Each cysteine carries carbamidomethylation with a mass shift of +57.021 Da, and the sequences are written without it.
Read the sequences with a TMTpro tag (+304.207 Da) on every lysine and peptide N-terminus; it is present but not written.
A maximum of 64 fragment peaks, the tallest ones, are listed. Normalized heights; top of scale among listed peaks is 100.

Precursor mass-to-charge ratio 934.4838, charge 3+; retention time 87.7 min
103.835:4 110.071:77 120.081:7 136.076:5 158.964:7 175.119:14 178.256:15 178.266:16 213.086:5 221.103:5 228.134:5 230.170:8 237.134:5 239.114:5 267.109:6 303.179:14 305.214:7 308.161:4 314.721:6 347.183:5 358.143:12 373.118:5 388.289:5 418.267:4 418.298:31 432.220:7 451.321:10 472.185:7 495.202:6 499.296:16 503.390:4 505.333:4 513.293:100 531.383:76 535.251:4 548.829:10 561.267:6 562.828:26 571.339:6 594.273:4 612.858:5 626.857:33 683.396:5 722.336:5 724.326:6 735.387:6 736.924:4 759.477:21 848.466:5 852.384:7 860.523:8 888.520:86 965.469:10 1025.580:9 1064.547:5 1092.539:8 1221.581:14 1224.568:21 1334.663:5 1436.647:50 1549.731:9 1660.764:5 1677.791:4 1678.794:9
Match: LIPMEHVQLPDCVLQYEEQR
Confidence: 99%
PTMs: only the fixed ones
Monoisotopic mass: 2800.4213 Da
Precursor mass error: +3.0 ppm
Cleavages seen: 17 of 19
Organism: Mus musculus
Neutral mass: 2800.430 Da
Peak labels:
103.835 4 none
110.071 77 immonium H
120.081 7 none
136.076 5 immonium Y
158.964 7 none
175.119 14 y1
178.256 15 none
178.266 16 none
213.086 5 internal-PD
221.103 5 none
228.134 5 internal-VQ
230.170 8 none
237.134 5 internal-HV
239.114 5 internal-EH-CO
267.109 6 internal-EH
303.179 14 y2
305.214 7 cleaved tag
308.161 4 none
314.721 6 none
347.183 5 none
358.143 12 internal-PME
373.118 5 internal-PDC
388.289 5 none
418.267 4 none
418.298 31 b1
432.220 7 y3
451.321 10 none
472.185 7 internal-PDCV
495.202 6 internal-PMEH
499.296 16 none
503.390 4 a2
505.333 4 none
513.293 100 b6++
531.383 76 b2
535.251 4 none
548.829 10 none
561.267 6 y4
562.828 26 b7++
571.339 6 none
594.273 4 internal-PMEHV
612.858 5 none
626.857 33 b8++
683.396 5 b9++
722.336 5 none
724.326 6 y5
735.387 6 none
736.924 4 none
759.477 21 b4
848.466 5 none
852.384 7 y6
860.523 8 a5
888.520 86 b5
965.469 10 y7
1025.580 9 b6
1064.547 5 y8
1092.539 8 none
1221.581 14 none
1224.568 21 y9
1334.663 5 none
1436.647 50 y11
1549.731 9 y12
1660.764 5 y13-NH3
1677.791 4 y13
1678.794 9 none

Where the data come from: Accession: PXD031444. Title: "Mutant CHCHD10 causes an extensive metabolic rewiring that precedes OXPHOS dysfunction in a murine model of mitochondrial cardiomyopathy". Sample: Mus musculus. Recorded for this sample: material: heart. Protease used: trypsin. MS/MS on Orbitrap Fusion Lumos, fragmentation by HCD.